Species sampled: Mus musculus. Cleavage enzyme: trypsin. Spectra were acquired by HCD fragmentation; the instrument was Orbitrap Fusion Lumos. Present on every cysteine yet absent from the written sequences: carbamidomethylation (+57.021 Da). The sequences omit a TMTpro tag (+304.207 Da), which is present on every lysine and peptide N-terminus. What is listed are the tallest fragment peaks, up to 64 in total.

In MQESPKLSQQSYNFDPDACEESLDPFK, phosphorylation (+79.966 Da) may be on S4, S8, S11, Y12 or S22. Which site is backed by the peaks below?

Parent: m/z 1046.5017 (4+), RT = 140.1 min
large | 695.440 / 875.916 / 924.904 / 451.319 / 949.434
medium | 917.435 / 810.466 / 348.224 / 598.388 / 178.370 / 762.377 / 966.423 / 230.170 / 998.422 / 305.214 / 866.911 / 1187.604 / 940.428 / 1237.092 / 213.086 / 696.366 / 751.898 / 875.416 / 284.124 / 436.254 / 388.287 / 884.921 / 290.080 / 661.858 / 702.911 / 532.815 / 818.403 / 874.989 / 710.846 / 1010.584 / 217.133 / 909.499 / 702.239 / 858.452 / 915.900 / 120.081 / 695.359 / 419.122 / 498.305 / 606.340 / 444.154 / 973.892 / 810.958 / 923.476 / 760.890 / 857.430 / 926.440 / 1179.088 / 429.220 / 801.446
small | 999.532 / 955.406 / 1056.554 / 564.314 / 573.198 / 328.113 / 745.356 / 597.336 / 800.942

The modification sits at S4, so the peptide is MQES[Phospho]PKLSQQSYNFDPDACEESLDPFK. S4 accounts for b6(2+) at 695.359 and b7(2+) at 751.898, which S8 cannot do. Looking at b6(2+) at 695.359, b7(2+) at 751.898 and b10(2+) at 923.476, the match is with S4, not with S11. Localization to S4 is in line with b6(2+) at 695.359, b7(2+) at 751.898 and b10(2+) at 923.476; localization to Y12 is not.

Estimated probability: 99%
Peak annotations: immonium F at 120.081; int PDA at 284.124; whole tag at 305.214; int DPD at 328.113; y3(2+) at 348.224; int CEE at 419.122; b1 at 436.254; int PDAC at 444.154; y1 at 451.319; b2 at 564.314; int PDACE at 573.198; y2 at 598.388; b6(2+) at 695.359; y3 at 695.440; int PDACEE at 702.239; b7-H3PO4(2+) at 702.911; b7(2+) at 751.898; b4-H3PO4 at 762.377; y4 at 810.466; b10(2+) at 923.476; b12-H3PO4(2+) at 999.532; y6 at 1010.584; b13-H3PO4(2+) at 1056.554; b14(2+) at 1179.088; b15-H3PO4(2+) at 1187.604